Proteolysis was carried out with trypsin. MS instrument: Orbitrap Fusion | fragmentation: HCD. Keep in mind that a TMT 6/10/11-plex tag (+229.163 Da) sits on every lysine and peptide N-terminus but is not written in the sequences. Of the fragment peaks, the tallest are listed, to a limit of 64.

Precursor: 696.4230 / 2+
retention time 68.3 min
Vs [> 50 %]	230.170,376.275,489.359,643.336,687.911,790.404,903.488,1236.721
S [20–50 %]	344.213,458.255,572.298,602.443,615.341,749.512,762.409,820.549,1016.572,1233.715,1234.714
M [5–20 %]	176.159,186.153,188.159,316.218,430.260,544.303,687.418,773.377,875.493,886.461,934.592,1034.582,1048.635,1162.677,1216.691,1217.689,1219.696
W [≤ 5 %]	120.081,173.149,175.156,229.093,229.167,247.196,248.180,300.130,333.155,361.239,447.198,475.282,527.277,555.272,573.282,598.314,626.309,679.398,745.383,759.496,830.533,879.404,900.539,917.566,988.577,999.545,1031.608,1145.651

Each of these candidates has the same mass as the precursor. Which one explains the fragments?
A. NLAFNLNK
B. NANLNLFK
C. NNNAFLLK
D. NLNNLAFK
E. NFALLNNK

Result: C, NNNAFLLK.

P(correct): 99%
Interpreted peaks:
| m/z | ion |
|---|---|
| 120.081 | Imm-F |
| 229.093 | internal NN |
| 230.170 | intact tag |
| 300.130 | internal NNA |
| 316.218 | a1 |
| 333.155 | internal NAF |
| 344.213 | b1 |
| 376.275 | y1 |
| 430.260 | a2 |
| 447.198 | internal NNAF |
| 458.255 | b2 |
| 489.359 | y2 |
| 544.303 | a3 |
| 555.272 | b3-NH3 |
| 572.298 | b3 |
| 602.443 | y3 |
| 615.341 | a4 |
| 626.309 | b4-NH3 |
| 643.336 | b4 |
| 687.418 | p-H2O++ |
| 687.911 | p-NH3++ |
| 749.512 | y4 |
| 762.409 | a5 |
| 773.377 | b5-NH3 |
| 790.404 | b5 |
| 820.549 | y5 |
| 875.493 | a6 |
| 886.461 | b6-NH3 |
| 903.488 | b6 |
| 917.566 | y6-NH3 |
| 934.592 | y6 |
| 988.577 | a7 |
| 999.545 | b7-NH3 |
| 1016.572 | b7 |
| 1031.608 | y7-NH3 |
| 1048.635 | y7 |